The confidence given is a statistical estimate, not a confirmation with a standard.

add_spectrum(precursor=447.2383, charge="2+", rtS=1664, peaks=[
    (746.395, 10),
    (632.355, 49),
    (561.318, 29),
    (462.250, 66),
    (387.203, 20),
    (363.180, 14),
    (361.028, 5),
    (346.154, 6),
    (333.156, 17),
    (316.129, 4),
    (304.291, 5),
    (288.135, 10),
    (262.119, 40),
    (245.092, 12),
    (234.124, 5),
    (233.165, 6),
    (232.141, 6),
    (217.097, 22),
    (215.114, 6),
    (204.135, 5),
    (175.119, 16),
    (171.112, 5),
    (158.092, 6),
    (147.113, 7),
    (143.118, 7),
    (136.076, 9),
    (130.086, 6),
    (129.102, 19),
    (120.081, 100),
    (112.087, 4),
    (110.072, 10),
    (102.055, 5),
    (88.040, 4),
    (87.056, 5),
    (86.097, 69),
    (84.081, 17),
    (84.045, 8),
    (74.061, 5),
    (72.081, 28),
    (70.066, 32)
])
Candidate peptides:
* FNAVVMGR 0.99
Modified residues: none
Mass error: +3.5 ppm
Bonds covered: 7 of 7
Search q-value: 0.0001
Precursor neutral mass: 892.462 Da
Annotation: 175.119 = y1 +R, 232.141 = y2 +G, 363.180 = y3 +M, 462.250 = y4 +V, 561.318 = y5 +V, 632.355 = y6 +A, 746.395 = y7 +N, 262.119 = b2 +FN, 333.156 = b3 +A, 158.092 = y1-NH3, 215.114 = y2-NH3, 346.154 = y3-NH3, 245.092 = b2-NH3, 316.129 = b3-NH3, 234.124 = a2, 143.118 = internal AV-CO, 171.112 = internal AV, 288.135 = internal VMG, 387.203 = internal VVMG, 72.081 = imm(V), 87.056 = imm(N), 112.087 = imm(R-NH3), 120.081 = imm(F)

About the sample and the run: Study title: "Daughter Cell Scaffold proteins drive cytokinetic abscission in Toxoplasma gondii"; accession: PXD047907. Material from Toxoplasma gondii GT1 was analysed. Conditions of this sample: material: tachyzoites. Enzymatic digestion was performed using trypsin. The peptides were measured on Q Exactive.